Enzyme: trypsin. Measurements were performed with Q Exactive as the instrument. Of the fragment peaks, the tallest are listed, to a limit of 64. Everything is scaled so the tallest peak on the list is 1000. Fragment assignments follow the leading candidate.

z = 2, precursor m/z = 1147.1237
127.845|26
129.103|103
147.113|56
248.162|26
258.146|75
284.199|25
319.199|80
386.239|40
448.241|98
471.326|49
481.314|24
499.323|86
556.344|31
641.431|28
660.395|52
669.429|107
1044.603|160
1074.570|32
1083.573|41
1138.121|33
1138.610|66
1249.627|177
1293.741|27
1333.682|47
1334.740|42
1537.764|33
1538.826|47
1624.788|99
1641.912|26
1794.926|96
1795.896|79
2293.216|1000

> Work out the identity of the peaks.
147.113 = y1+ +K; 248.162 = y2+ +T; 319.199 = y3+ +A; 448.241 = y4+ +E; 660.395 = y6+ +IV; 1044.603 = y9+ +LRD; 1333.682 = y12+ +SSD; 1537.764 = y14+ +GF; 1624.788 = y15+ +S; 1794.926 = y17+ +GI; 386.239 = b4+; 499.323 = b5+ +L; 556.344 = b6+ +G; 669.429 = b7+ +I; 1249.627 = b13+; 129.103 = y1-H2O+; 1074.570 = y21-NH3++; 481.314 = b5-H2O+; 471.326 = a5+; 641.431 = a7+; 1138.121 = parent-H2O++; 1138.610 = parent-NH3++; 258.146 = internal SGL; 284.199 = internal GLL

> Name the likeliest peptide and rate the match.
KSGLLGISGFSSDLRDIVEATK [confident, 99%]